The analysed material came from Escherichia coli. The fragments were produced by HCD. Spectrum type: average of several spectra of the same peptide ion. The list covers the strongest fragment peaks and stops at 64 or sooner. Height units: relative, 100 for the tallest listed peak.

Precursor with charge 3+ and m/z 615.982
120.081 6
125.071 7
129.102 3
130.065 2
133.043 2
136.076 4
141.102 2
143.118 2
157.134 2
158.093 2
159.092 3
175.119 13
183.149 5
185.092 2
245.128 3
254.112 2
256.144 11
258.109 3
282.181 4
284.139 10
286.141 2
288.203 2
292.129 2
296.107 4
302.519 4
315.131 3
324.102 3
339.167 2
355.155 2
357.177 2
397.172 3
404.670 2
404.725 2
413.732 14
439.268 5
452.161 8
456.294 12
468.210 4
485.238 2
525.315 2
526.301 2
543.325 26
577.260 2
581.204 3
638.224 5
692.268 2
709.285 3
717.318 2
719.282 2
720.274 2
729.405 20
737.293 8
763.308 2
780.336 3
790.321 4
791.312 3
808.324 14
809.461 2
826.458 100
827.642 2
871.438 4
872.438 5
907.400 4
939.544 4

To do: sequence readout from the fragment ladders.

For the precursor at m/z 615.982 in charge state 3+, the neutral mass is 1844.924 Da.

y ions: C-terminus first, starting mass water plus a proton (19.018):
y1 175.119: +156.101 = R
y(n) 456.294: +281.175 = an unread stretch
y(n) 543.325: +87.031 = S
y(n) 729.405: +186.080 = W
y(n) 826.458: +97.053 = P
y(n) 939.544: +113.086 = L/I
Between the last y ion and the whole peptide (MH+): 906.39 = an unread stretch

The b series goes from the N-terminus, and its starting value is a proton (1.007):
b(n) 324.102: +323.095 = an unread stretch
b(n) 452.161: +128.059 = Q
b(n) 581.204: +129.043 = E
b(n) 638.224: +57.020 = G
b(n) 737.293: +99.069 = V
b(n) 808.324: +71.031 = A
b(n) 907.400: +99.076 = V

That gives <323.095>QEGVAVLPWS<281.175>R; these steps do not settle the rest. Any L could be I.

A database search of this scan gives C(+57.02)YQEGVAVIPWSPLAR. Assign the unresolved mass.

- C(+57.02)Y: calculated 323.094, observed 323.095
- PLA: calculated 281.174, observed 281.175
Calculated mass 1844.924 Da; observed 1844.924 Da.

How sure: secure, 99%
Explained peaks:
- y1+, 175.119
- y4+, 456.294
- y5+, 543.325
- y6+, 729.405
- y7+, 826.458
- y7++, 413.732
- y8+, 939.544
- b2+, 324.102
- b3+, 452.161
- b4+, 581.204
- b5+, 638.224
- b6+, 737.293
- b7+, 808.324
- b8+, 907.400
- y1-NH3+, 158.093
- y4-NH3+, 439.268
- y5-H2O+, 525.315
- y5-NH3+, 526.301
- y7-H2O++, 404.725
- b6-H2O+, 719.282
- b7-H2O+, 790.321
- b7-NH3+, 791.312
- a1+, 133.043
- a2+, 296.107
- a7+, 780.336
- internal SP, 185.092
- internal PW-CO, 256.144
- internal QE, 258.109
- internal PLA, 282.181
- internal PW, 284.139
- internal EGV, 286.141
- internal YQ, 292.129
- internal QEG, 315.131
- internal EGVA, 357.177
- imm Y, 136.076
- imm W, 159.092